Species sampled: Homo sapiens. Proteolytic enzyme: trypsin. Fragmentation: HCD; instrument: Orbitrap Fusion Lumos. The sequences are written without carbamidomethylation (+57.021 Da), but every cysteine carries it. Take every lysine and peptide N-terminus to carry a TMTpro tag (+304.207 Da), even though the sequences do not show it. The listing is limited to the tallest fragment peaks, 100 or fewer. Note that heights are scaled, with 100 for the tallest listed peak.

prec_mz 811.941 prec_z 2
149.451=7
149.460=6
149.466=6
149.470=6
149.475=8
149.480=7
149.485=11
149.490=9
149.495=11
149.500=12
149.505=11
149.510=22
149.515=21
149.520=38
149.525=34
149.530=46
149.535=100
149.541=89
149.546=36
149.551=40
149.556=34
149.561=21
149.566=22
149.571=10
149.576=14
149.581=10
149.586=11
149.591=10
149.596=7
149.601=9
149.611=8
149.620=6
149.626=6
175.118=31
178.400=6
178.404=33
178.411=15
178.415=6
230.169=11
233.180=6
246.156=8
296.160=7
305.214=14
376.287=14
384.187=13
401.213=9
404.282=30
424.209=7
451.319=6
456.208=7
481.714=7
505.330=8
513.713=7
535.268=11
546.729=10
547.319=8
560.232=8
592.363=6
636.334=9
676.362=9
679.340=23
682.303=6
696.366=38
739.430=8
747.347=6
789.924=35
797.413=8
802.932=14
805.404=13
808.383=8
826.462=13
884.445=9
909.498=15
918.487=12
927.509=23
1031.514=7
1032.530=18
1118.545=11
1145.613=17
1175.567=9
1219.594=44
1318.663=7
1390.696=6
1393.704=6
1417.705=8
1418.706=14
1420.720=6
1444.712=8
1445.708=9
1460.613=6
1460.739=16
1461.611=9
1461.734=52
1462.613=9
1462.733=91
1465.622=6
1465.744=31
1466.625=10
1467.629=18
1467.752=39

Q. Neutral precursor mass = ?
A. From (m/z − 1.00728) × 2 we get 1621.867 Da.

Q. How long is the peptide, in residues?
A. 12 residues long.

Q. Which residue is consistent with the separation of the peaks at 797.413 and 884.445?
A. The distance between the peaks is 87.032, which fits the residue mass of serine (S), 87.032.

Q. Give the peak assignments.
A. 175.118 -> y1; 401.213 -> y3; 696.366 -> y6; 797.413 -> y7; 884.445 -> y8; 1031.514 -> y9; 1118.545 -> y10; 1219.594 -> y11; 404.282 -> b1; 505.330 -> b2; 592.363 -> b3; 739.430 -> b4; 826.462 -> b5; 927.509 -> b6; 384.187 -> y3-NH3; 679.340 -> y6-NH3; 909.498 -> b6-H2O; 376.287 -> a1; 802.932 -> prec-H2O^2; 305.214 -> tag ion

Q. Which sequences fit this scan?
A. VTSFSTPPTPER (99%)

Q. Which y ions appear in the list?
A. y1, y3, y6, y7, y8, y9, y10 and y11.